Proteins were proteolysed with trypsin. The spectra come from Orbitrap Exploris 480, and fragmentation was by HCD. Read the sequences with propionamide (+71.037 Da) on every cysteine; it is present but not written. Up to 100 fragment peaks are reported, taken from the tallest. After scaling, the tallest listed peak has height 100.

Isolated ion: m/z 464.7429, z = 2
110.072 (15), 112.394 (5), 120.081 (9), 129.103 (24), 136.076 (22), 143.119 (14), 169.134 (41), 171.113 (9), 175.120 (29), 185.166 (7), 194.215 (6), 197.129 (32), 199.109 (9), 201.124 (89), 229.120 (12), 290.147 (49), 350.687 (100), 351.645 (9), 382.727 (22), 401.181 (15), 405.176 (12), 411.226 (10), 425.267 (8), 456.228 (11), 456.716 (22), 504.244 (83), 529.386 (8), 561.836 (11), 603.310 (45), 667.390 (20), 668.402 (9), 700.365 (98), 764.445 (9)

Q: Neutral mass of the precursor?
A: Result 927.471 Da; calc: (m/z − 1.00728) × 2.

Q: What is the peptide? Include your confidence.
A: DLPVVDDR
How sure: 0.99
Also possible: none found

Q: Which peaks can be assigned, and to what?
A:
m/z 169.134: internal PV-28
m/z 175.120: y1
m/z 197.129: internal PV
m/z 201.124: a2
m/z 229.120: b2
m/z 290.147: y2
m/z 350.687: y6^2
m/z 405.176: y3
m/z 411.226: internal PVVD
m/z 456.228: p-17^2
m/z 504.244: y4
m/z 603.310: y5
m/z 700.365: y6